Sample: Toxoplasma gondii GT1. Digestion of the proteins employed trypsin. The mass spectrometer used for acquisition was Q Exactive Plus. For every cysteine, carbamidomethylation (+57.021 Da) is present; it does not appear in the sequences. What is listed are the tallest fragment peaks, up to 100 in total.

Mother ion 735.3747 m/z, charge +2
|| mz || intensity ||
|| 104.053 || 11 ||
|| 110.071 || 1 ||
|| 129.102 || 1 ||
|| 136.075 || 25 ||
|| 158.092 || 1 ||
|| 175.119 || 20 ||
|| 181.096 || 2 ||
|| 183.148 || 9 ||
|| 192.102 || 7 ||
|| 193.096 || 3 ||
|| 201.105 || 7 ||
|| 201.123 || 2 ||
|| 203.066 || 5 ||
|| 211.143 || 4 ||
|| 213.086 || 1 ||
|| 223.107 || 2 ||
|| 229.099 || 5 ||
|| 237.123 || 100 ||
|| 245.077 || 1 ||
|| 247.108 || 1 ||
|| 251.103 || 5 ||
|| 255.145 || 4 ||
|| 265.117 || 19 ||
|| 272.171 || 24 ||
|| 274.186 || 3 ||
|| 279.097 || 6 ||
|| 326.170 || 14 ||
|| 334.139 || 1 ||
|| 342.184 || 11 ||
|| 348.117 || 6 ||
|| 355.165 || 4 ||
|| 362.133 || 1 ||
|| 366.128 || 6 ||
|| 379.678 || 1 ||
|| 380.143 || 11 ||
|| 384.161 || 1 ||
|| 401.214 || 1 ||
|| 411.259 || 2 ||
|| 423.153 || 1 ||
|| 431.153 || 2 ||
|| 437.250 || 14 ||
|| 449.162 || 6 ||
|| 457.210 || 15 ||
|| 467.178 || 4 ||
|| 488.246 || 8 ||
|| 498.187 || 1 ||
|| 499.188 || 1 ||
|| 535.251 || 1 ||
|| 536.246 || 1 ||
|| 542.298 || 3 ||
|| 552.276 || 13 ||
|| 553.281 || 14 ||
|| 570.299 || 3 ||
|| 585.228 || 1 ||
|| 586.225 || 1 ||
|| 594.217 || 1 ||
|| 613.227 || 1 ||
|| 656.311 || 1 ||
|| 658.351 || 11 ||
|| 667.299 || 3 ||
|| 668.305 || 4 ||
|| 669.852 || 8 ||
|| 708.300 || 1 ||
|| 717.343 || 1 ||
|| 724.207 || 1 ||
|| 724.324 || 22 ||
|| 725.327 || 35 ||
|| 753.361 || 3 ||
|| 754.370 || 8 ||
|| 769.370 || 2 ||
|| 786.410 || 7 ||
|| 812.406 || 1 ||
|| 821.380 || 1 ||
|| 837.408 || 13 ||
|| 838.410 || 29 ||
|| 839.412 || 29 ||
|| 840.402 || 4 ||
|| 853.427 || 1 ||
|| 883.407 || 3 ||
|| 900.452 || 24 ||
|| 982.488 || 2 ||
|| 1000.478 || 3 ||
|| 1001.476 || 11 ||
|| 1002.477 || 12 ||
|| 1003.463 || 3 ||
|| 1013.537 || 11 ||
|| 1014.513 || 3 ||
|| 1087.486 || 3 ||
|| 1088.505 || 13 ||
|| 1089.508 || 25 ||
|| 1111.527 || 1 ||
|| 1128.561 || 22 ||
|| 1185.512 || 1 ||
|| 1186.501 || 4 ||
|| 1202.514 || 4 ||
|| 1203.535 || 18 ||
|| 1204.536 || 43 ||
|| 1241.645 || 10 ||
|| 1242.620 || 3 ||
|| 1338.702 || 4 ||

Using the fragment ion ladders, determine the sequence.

Since the precursor at m/z 735.3747 has charge 2+, its neutral mass is 1468.735 Da.

y-ion series, C-terminus onward, starting at 19.018 (water plus a proton):
y1 175.119: +156.101 = R
y2 272.171: +97.052 = P
y3 401.214: +129.043 = E
y4 488.246: +87.032 = S
y6 658.351: +170.105 = possibly A + V, or G + L/I (order not shown)
y7 786.410: +128.059 = Q
y8 900.452: +114.042 = N
y9 1013.537: +113.085 = L/I
y10 1128.561: +115.024 = D
y11 1241.645: +113.084 = L/I
y12 1338.702: +97.057 = P
Mass difference, last y ion to MH+: 131.04 = M

b series from the N-terminal end, starting value H+ (1.007):
b2 229.099: +228.092 = possibly D + L/I, or E + V, or M + P, or N + N (order not shown)
b3 342.184: +113.085 = L/I
b4 457.210: +115.026 = D
b5 570.299: +113.089 = L/I

Sequence with mass gaps: MPLDLNQ[170.105 Da]SEPR. Each L may be isoleucine.

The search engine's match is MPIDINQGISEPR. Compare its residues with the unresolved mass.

170.105: GI, 170.106 by calculation
Its calculated mass is 1468.734 Da, and the precursor gives 1468.735.

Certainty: secure
Identified fragments: imm. M = 104.053; y1-NH3 = 158.092; y1 = 175.119; a2 = 201.105; b2 = 229.099; y2-NH3 = 255.145; y2 = 272.171; PID internal = 326.170; b3 = 342.184; y3 = 401.214; b4 = 457.210; y4 = 488.246; a5 = 542.298; b5 = 570.299; y6 = 658.351; y12(2+) = 669.852; y7 = 786.410; y8 = 900.452; y9 = 1013.537; y10-NH3 = 1111.527; y10 = 1128.561; y11 = 1241.645; y12 = 1338.702